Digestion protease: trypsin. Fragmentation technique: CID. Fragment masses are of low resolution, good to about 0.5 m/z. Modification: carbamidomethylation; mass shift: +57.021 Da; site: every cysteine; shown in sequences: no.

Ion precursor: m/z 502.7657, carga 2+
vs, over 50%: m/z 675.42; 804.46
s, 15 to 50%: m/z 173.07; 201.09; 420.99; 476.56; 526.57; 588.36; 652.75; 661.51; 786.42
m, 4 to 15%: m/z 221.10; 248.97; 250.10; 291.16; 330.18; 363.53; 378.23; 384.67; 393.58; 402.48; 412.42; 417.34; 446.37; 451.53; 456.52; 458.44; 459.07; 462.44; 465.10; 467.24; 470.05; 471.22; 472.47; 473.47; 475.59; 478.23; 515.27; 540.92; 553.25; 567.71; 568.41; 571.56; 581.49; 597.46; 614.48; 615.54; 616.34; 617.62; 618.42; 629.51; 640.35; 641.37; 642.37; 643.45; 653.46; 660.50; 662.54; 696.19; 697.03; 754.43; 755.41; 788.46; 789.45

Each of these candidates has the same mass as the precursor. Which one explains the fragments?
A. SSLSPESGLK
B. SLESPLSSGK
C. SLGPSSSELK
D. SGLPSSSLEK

B, sequence SLESPLSSGK. Totals of matched b and y ions: 2 for A, 10 for B, 6 for C and 3 for D.

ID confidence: 99%
Fragment matches:
mz,ion
291.16,y3 +SGK
378.23,y4 +S
588.36,y6 +PL
675.42,y7 +S
804.46,y8 +E
201.09,b2 +SL
330.18,b3 +E
417.34,b4 +S
786.42,y8-H2O
173.07,a2